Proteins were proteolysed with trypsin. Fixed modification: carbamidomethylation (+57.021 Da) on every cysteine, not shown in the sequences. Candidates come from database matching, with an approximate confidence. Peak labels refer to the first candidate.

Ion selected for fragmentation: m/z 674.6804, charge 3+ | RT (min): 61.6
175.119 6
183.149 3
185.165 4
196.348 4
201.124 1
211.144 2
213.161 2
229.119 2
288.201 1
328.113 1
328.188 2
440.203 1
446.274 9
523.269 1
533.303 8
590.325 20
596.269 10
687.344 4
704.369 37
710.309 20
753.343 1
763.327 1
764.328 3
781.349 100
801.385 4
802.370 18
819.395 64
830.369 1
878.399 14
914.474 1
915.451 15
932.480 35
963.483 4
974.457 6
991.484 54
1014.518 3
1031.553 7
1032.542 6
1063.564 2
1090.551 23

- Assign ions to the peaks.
  - y_1 +R, 175.119
- y_2 +I, 288.201
- y_4 +GT, 446.274
- y_5 +S, 533.303
- y_6 +G, 590.325
- y_7 +N, 704.369
- y_8 +D, 819.395
- y_9 +L, 932.480
- y_10 +V, 1031.553
- b_5, 596.269
- b_6 +N, 710.309
- b_7 +A, 781.349
- b_8 +P, 878.399
- b_9 +I, 991.484
- b_10 +V, 1090.551
- y_7-NH3, 687.344
- y_8-H2O, 801.385
- y_8-NH3, 802.370
- y_9-H2O, 914.474
- y_9-NH3, 915.451
- y_10-NH3, 1014.518
- b_3-H2O, 328.113
- b_7-NH3, 764.328
- b_9-NH3, 974.457
- a_9, 963.483
- PI-CO internal, 183.149
- IV-CO internal, 185.165
- SL internal, 201.124
- PI internal, 211.144
- IV internal, 213.161
- LD internal, 229.119
- VLD internal, 328.188

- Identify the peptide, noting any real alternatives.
  [Acetyl]-TDSLHNAPIVLDNGSGTIR [confident]

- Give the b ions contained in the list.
  b5, b6, b7, b8, b9 and b10.